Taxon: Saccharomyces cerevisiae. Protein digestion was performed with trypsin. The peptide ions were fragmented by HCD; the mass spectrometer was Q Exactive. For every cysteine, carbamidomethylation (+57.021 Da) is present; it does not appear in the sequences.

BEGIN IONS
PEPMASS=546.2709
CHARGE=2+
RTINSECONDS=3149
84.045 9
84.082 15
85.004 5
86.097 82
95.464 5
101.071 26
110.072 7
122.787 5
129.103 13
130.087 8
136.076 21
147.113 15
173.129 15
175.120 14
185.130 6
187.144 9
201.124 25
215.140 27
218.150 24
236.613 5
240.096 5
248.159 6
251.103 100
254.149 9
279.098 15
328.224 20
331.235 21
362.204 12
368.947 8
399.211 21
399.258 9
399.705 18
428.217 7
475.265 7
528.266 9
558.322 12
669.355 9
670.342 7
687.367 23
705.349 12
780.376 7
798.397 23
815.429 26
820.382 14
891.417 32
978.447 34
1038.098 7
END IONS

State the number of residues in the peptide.
A total of 10 residues.

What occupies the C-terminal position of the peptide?
R = arginine.

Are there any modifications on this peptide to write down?
Nope.

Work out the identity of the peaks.
y1 at 175.120; y4 at 475.265; y6 at 705.349; y7 at 820.382; y8 at 891.417; y9 at 978.447; b2 at 201.124; b3-H2O at 254.149; a2 at 173.129; immonium E-H2O at 84.045; immonium L/I at 86.097

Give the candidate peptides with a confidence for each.
ISADTENSVR
Confidence: confident, 99%

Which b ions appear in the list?
b2.

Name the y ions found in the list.
y1, y4, y6, y7, y8 and y9.

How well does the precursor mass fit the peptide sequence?
We calculate m/z 546.2700, so the error is +1.6 ppm.

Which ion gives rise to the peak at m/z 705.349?
That's y6 at m/z 705.349, in other words the last 6 residues (TENSVR), charge 1+.